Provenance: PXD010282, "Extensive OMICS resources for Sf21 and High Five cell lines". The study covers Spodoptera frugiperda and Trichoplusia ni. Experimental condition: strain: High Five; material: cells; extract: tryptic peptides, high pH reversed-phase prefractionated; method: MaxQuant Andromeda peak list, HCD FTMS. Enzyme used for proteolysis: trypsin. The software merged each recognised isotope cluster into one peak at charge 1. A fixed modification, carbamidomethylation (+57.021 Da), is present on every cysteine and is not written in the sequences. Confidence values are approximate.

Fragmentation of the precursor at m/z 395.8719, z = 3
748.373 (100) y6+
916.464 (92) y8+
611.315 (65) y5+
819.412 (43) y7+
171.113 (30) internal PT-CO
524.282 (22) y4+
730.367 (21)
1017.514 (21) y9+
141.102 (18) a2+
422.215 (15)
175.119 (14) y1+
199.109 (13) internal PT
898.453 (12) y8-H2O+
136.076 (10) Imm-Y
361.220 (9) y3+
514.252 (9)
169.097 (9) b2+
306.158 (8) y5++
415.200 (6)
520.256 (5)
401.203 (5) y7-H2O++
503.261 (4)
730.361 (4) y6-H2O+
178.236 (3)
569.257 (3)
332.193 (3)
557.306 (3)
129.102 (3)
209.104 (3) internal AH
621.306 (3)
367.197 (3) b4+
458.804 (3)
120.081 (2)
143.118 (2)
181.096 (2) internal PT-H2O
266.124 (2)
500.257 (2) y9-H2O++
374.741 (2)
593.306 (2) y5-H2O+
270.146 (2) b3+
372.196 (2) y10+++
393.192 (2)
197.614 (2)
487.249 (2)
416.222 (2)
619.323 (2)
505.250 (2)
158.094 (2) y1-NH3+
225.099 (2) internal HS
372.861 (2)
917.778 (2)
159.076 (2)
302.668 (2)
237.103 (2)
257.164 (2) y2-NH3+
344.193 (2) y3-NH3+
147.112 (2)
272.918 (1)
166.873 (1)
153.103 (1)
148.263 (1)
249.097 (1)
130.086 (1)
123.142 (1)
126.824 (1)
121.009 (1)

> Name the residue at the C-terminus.
Arginine, symbol R.

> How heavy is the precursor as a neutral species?
1184.594 Da, i.e. (m/z − 1.00728) × 3.

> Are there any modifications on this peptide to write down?
No, there is none to report.

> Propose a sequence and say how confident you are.
APTPAHSYSVR - near certain